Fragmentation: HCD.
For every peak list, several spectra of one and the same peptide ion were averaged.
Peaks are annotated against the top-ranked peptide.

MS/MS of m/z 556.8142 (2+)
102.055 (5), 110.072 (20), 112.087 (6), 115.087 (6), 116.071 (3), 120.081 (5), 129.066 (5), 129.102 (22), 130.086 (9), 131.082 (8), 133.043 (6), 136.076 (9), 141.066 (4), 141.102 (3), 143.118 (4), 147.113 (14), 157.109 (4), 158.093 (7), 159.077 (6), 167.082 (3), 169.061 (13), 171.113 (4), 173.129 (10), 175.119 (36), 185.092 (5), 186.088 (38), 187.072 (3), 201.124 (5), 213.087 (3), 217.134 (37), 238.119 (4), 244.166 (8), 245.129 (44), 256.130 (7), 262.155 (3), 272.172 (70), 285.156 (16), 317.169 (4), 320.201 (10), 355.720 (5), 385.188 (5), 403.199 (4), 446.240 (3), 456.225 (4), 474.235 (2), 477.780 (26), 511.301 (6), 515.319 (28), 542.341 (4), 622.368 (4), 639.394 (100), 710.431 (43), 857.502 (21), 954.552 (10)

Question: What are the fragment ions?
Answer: imm R-NH3 (112.087) | imm F (120.081) | y1-H2O (129.102) | y1-NH3 (130.086) | a2 (131.082) | b2-H2O (141.066) | y1 (147.113) | b2 (159.077) | internal-PF-CO (217.134) | b3-H2O (238.119) | y2 (244.166) | internal-PF (245.129) | b3 (256.130) | y6^2+ (320.201) | y7^2+ (355.720) | b4-H2O (385.188) | b4 (403.199) | a5 (446.240) | b5-H2O (456.225) | b5 (474.235) | y9^2+ (477.780) | y5 (542.341) | y6-NH3 (622.368) | y6 (639.394) | y7 (710.431) | y8 (857.502) | y9 (954.552)

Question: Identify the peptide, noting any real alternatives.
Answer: SAPFAPAARPK
Reliability: high

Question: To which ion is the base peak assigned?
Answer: m/z 639.394, ion y6, the last 6 residues (PAARPK), charge 1+.

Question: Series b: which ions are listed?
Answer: b2, b3, b4 and b5.

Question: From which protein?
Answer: Hydrogenase maturation factor HypB (hypB, P0AAN3), residues 27 to 37.

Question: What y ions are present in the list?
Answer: y1, y2, y5, y6, y7, y8 and y9.